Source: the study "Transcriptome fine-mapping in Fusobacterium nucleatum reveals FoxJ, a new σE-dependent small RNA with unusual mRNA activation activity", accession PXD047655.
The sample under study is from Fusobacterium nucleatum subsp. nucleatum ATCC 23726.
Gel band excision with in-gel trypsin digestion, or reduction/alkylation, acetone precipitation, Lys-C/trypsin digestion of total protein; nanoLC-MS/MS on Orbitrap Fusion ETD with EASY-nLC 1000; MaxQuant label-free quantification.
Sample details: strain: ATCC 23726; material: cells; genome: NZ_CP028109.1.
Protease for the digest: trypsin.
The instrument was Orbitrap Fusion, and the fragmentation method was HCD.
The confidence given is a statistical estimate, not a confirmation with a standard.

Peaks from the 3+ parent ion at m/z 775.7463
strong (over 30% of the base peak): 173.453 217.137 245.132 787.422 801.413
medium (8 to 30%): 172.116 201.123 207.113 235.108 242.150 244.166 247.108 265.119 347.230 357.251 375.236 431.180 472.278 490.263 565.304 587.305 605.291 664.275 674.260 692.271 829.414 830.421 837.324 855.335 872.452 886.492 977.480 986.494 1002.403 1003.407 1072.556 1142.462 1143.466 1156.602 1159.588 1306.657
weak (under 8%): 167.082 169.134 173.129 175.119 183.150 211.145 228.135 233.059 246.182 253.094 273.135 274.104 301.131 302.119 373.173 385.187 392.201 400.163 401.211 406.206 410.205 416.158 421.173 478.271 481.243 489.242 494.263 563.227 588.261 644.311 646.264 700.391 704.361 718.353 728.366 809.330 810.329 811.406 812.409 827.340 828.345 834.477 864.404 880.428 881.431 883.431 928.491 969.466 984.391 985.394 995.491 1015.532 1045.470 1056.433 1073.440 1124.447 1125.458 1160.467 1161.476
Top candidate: LAGANAYGPIIQGLNAPVN(+0.98)DLSR - 0.99
Molecular formula: C102H165N29O33 | Calculated mass: 2324.2125 Da | Matched intensity: 19% | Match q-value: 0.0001 | Precursor neutral mass: 2324.217 Da
Peak assignments: 175.12: y1; 375.24: y3; 490.26: y4; 605.29: y5; 704.36: y6; 801.41: y7; 401.21: y7^2; 872.45: y8; 986.49: y9; 1156.60: y11; 242.15: b3; 718.35: b8; 928.49: b10; 588.26: y5-NH3; 392.20: y7-H2O^2; 969.47: y9-NH3; 410.21: b5-NH3; 481.24: b6-NH3; 644.31: b7-NH3